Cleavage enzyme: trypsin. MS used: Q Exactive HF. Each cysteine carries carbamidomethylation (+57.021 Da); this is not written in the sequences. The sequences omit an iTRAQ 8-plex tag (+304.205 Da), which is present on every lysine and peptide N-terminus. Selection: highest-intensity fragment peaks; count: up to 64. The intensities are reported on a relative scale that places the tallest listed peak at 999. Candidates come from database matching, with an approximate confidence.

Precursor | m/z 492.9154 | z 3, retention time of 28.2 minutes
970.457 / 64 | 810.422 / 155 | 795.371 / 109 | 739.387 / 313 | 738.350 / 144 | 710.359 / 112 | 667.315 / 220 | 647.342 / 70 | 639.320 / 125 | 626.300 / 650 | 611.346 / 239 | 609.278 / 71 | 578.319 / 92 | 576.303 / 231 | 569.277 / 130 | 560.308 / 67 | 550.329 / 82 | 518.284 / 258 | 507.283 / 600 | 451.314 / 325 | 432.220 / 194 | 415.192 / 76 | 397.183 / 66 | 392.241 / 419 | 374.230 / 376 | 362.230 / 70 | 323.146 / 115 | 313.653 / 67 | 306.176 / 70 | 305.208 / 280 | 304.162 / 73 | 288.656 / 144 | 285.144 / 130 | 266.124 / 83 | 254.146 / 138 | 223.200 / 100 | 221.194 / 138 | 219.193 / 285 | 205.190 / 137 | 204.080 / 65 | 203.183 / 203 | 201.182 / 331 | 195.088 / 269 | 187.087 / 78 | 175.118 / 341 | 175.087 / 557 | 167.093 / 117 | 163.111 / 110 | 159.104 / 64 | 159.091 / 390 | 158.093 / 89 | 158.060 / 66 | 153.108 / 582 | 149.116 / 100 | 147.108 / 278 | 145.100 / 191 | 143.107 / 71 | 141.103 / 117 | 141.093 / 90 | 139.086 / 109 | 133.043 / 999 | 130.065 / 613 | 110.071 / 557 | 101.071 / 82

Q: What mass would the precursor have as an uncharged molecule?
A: In daltons, 1475.724, from (m/z − 1.00728) × 3.

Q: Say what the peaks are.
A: 133.043 is Imm-C(cam), 626.300 is y(5), 507.283 is b(1), 110.071 is Imm-H, 159.091 is Imm-W, 175.118 is y(1), 739.387 is y(6), 667.315 is b(2), 432.220 is y(3), 810.422 is y(7), 738.350 is b(3), 569.277 is y(4), 285.144 is y(4) 2+, 639.320 is a(2), 323.146 is internal GHQ, 710.359 is a(3), 158.093 is y(1)-NH3, 101.071 is Imm-Q, 415.192 is y(3)-NH3, 304.162 is y(2), 609.278 is y(5)-NH3, 313.653 is y(5) 2+, 970.457 is y(8)

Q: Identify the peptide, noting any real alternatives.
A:
* W[+15.9949]CAIGHQER (prob. 0.90)

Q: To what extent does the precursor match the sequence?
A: The expected m/z is 492.9155, making the error -0.2 ppm.

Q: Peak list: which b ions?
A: b1, b2 and b3.

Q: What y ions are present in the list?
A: y1, y2, y3, y4, y5, y6, y7 and y8.

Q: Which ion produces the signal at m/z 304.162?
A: The ion y(2) accounts for m/z 304.162: the last 2 residues (ER), charge 1+.